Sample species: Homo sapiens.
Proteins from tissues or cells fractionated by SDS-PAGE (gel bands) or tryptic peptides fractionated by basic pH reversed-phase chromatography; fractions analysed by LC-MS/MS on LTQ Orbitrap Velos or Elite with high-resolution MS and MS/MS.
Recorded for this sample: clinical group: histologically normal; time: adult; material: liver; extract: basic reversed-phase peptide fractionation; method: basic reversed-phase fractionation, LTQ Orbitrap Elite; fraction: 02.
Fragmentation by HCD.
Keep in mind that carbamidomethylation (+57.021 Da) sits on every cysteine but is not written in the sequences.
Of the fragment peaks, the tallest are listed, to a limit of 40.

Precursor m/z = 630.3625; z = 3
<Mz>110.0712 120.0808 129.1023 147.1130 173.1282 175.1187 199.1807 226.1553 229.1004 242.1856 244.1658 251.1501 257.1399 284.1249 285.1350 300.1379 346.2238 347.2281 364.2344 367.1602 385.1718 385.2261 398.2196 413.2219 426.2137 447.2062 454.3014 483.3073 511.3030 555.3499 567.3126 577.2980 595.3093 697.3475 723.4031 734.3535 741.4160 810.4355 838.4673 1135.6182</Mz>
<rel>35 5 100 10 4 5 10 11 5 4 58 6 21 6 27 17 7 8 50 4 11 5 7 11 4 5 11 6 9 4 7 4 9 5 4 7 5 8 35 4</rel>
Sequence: LLHFPMALKPGETPLPK
Est. probability: 99%
Theoretical neutral mass: 1888.0645 Da; Share of listed intensity explained: 90%; Bonds covered: 9 of 16; Measured neutral mass: 1888.066 Da
Fragment annotation: [(147.1130, "y1"), (244.1658, "y2"), (454.3014, "y4"), (555.3499, "y5"), (741.4160, "y7"), (838.4673, "y8"), (364.2344, "b3"), (511.3030, "b4"), (810.4355, "b7"), (129.1023, "y1-18"), (226.1553, "y2-18"), (723.4031, "y7-18"), (346.2238, "b3-18"), (199.1807, "a2"), (483.3073, "a4"), (229.1004, "internal PM"), (242.1856, "internal LK"), (251.1501, "internal LH"), (257.1399, "internal HF-28"), (284.1249, "internal PGE"), (285.1350, "internal HF"), (300.1379, "internal PMA"), (385.1718, "internal PGET"), (398.2196, "internal LHF"), (413.2219, "internal PMAL"), (447.2062, "internal FPMA"), (595.3093, "internal PGETPL"), (110.0712, "immonium H"), (120.0808, "immonium F")]